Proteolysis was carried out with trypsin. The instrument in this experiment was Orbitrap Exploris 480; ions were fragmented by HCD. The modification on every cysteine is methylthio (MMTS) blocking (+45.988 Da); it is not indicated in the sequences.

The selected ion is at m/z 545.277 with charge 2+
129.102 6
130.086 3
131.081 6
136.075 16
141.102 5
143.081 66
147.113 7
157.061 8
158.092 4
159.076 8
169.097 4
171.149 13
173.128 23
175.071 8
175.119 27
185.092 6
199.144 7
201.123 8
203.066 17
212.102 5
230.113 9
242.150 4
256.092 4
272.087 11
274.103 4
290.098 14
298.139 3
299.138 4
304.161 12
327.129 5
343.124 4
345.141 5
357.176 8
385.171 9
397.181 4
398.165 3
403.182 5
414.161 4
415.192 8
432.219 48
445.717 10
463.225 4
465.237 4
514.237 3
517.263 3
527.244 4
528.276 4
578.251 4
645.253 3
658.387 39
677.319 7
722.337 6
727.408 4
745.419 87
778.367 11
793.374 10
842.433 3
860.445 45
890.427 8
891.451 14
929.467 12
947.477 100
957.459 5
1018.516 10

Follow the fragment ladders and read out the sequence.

Taking the precursor at m/z 545.277 with its charge of 2+, we get a neutral mass of 1088.539 Da.

The y ladder begins at 19.018 (water plus a proton) and is read from the C-terminus:
y1 175.119: +156.101 = R
y2 304.161: +129.042 = E
y3 432.219: +128.058 = Q
y5 658.387: +226.168 = tentatively L/I + L/I
y6 745.419: +87.032 = S
y7 860.445: +115.026 = D
y8 947.477: +87.032 = S
y9 1018.516: +71.039 = A
Difference between MH+ and the last y ion: 71.03 = A

With a proton (1.007) as the starting point, the b ladder from the N-terminus reads:
b2 143.081: +142.074 = tentatively A + A
b3 230.113: +87.032 = S
b4 345.141: +115.028 = D

Together the steps give AASDS[226.168 Da]QER, with each open stretch written as its mass.

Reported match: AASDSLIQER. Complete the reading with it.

LI weighs 226.168, for the gap of 226.168.
Peptide mass: 1088.546 Da (calculated).

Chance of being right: 0.99
Fragment assignments: 947.48 [y8], 745.42 [y6], 143.08 [b2], 432.22 [y3], 860.45 [y7], 658.39 [y5], 175.12 [y1], 173.13 [internal SL-CO], 203.07 [internal SD], 290.10 [internal SDS], 304.16 [y2], 929.47 [y8-H2O], 272.09 [internal SDS-H2O], 1018.52 [y9], 230.11 [b3], 201.12 [internal SL], 175.07 [internal SD-CO], 415.19 [y3-NH3], 159.08 [internal AS], 131.08 [internal AS-CO], 327.13 [b4-H2O], 403.18 [internal SDSL], 345.14 [b4], 212.10 [b3-H2O], 256.09 [internal ASD-H2O], 465.24 [y8-H2O++], 528.28 [y4-NH3], 727.41 [y6-H2O], 414.16 [b5-H2O], 527.24 [b6-H2O], 242.15 [internal IQ], 274.10 [internal ASD], 158.09 [y1-NH3], 842.43 [y7-H2O]